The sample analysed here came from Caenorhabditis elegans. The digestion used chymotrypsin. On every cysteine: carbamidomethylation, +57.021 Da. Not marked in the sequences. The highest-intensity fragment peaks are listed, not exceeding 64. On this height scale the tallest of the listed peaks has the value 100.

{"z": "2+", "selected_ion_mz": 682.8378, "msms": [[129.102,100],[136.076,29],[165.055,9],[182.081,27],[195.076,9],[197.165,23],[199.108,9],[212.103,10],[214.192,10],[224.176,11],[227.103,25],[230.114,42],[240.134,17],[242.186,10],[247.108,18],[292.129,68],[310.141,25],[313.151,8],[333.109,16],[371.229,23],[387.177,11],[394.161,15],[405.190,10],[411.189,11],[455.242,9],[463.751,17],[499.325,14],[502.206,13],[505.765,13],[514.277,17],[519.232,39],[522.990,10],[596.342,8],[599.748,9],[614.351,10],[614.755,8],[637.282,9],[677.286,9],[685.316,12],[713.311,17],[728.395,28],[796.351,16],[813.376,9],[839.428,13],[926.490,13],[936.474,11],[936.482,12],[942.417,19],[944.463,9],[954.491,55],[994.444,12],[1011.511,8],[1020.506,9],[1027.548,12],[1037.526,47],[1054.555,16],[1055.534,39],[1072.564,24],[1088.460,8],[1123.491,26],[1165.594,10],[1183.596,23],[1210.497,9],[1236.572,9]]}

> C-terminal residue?
Tyrosine, written Y.

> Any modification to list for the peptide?
No, none.

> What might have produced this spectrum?
KIEKDGGPETQY
Confidence in the match: 0.99

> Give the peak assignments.
292.13 y2-18 | 954.49 b9 | 1037.53 b10-18 | 1055.53 b10 | 136.08 imm. Y | 728.40 b7 | 182.08 y1 | 1123.49 y10 | 310.14 y2 | 371.23 b3 | 1183.60 b11 | 394.16 y3-17 | 499.33 b4 | 926.49 a9 | 936.48 b9-18 | 1027.55 a10 | 994.44 y9 | 411.19 y3 | 224.18 b2-18 | 614.35 b5 | 242.19 b2 | 1165.59 b11-18 | 212.10 int GGP | 214.19 a2 | 637.28 y5 | 1236.57 y11 | 677.29 y6-17 | 596.34 b5-18

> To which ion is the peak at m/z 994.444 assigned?
mz=994.444; ion=y9; description=the last 9 residues (KDGGPETQY), charge 1+

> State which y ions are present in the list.
y1, y2, y3, y5, y9, y10 and y11.

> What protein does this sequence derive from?
Delta(9)-fatty-acid desaturase fat-6 (fat-6, G5EGN2), residues 12 to 23.

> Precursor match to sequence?
The expected m/z is 682.8383, making the error -0.7 ppm.